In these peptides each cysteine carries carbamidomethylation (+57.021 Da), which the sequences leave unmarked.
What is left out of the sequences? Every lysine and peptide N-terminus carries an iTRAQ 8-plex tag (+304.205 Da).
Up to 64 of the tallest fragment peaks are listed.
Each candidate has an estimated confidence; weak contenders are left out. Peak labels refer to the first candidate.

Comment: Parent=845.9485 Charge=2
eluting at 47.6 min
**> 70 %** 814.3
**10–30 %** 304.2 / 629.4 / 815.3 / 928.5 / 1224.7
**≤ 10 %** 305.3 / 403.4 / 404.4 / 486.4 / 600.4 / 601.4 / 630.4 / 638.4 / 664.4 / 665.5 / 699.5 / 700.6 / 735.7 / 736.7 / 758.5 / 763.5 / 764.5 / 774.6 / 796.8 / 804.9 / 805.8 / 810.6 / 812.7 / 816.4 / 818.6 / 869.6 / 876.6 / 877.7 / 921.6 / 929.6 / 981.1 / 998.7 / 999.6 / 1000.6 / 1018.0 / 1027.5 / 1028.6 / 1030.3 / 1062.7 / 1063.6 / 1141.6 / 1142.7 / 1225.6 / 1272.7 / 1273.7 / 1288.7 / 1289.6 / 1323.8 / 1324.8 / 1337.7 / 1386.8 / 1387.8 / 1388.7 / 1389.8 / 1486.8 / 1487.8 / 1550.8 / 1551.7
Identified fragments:
  304.2 y2 +ER
  629.4 y5 +PID
  758.5 y6 +E
  928.5 y8 +IG
  664.4 b3 +IMN(+0.98)
  763.5 b4 +V
  876.6 b5 +I
  1062.7 b7 +GE
  1272.7 b9 +PI
  1387.8 b10 +D
  1141.6 b8-H2O
  630.4 y5 iso1
  929.6 y8 iso1
  1063.6 b7 iso1
  1388.7 b10 iso1
Call: IMN(+0.98)VIGEPIDER
How sure: fairly confident, 90%
Modifications: deamidation on N3
Error: -5.3 ppm
Backbone bonds with an ion: 7 of 11
Precursor neutral mass: 1689.882 Da

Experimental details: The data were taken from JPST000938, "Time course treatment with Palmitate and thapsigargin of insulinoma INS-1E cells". The sample was taken from Rattus rattus. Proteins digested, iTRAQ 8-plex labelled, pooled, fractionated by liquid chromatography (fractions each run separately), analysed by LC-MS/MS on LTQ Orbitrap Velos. Cleavage enzyme: trypsin. MS2 spectra: CID, acquired on LTQ Orbitrap Velos. The fragment scans are low resolution (about ±0.5 m/z).